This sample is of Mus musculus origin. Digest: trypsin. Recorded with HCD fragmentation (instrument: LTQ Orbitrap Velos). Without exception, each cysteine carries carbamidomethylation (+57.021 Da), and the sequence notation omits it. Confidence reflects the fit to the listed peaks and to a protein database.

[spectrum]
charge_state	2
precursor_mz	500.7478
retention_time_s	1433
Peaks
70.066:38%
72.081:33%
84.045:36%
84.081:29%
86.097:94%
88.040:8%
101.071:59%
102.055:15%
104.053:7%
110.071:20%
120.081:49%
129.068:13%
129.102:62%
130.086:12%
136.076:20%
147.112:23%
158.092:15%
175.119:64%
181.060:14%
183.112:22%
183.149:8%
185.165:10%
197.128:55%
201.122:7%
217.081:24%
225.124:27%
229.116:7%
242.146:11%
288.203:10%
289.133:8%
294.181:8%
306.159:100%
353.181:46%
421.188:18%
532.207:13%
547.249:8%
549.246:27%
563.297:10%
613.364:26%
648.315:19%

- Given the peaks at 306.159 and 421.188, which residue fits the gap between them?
  Gap of 115.029 observed, consistent with residue mass 115.027 for aspartate (D).

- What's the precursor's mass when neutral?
  First m/z − 1.00728, then × 2: 999.481 Da.

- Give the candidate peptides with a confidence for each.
  (-17.03)-QLQVQDMR
P(correct): 0.99

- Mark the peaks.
  175.119: y1, 306.159: y2, 421.188: y3, 549.246: y4, 648.315: y5, 225.124: b2, 353.181: b3, 158.092: y1-NH3, 289.133: y2-NH3, 84.045: a1, 197.128: a2, 72.081: imm. V, 86.097: imm. L/I, 88.040: imm. D, 101.071: imm. Q, 104.053: imm. M

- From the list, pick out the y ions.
  y1, y2, y3, y4 and y5.